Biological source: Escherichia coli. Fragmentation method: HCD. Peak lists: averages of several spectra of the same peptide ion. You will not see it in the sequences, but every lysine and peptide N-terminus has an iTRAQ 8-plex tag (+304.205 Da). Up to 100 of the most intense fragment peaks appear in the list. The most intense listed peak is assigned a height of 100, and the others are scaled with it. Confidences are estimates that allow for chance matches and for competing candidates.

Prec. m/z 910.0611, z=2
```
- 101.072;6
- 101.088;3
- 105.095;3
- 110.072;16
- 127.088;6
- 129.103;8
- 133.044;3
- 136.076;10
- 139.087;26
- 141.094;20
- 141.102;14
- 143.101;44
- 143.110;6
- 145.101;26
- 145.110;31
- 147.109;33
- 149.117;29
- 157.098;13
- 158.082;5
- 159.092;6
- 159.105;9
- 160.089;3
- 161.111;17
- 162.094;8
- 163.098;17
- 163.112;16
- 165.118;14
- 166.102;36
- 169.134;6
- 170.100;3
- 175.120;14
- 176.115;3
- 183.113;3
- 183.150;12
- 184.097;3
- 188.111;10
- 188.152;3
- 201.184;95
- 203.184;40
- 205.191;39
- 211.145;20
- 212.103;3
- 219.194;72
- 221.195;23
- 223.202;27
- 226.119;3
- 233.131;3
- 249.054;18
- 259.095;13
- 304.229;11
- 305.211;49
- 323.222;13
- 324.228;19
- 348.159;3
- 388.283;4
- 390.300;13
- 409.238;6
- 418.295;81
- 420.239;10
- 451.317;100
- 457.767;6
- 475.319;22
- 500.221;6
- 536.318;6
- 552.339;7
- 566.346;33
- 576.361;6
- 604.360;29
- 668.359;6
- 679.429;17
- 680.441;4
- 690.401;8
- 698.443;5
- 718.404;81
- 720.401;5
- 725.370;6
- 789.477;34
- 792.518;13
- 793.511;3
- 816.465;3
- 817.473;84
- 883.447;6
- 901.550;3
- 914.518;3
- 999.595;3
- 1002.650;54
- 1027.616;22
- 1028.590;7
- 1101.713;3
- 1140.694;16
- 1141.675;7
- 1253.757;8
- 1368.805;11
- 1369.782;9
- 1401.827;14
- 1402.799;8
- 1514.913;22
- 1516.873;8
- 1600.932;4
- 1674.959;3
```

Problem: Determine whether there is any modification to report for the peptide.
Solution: Negative.

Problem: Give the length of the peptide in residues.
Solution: Residues: 11.

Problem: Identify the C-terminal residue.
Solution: K, that is, lysine.

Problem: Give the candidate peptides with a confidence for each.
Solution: LGENVPLLIDK
Match confidence: firm

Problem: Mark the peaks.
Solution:
305.211,intact tag
324.228,int. PLL
390.300,a1
418.295,b1
451.317,y1
475.319,b2
552.339,int. PLLID
566.346,y2
576.361,a3
604.360,b3
679.429,y3
680.441,y3 iso1
690.401,a4
718.404,b4
789.477,a5
792.518,y4
793.511,y4 iso1
817.473,b5
901.550,precursor-17^2
914.518,b6
1002.650,y6
1027.616,b7
1101.713,y7
1140.694,b8
1368.805,b10
1401.827,y10

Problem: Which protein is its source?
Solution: Uncharacterized protein YibT (yibT, Q2M7R5), residues 4 to 14.

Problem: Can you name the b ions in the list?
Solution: b1, b2, b3, b4, b5, b6, b7, b8 and b10.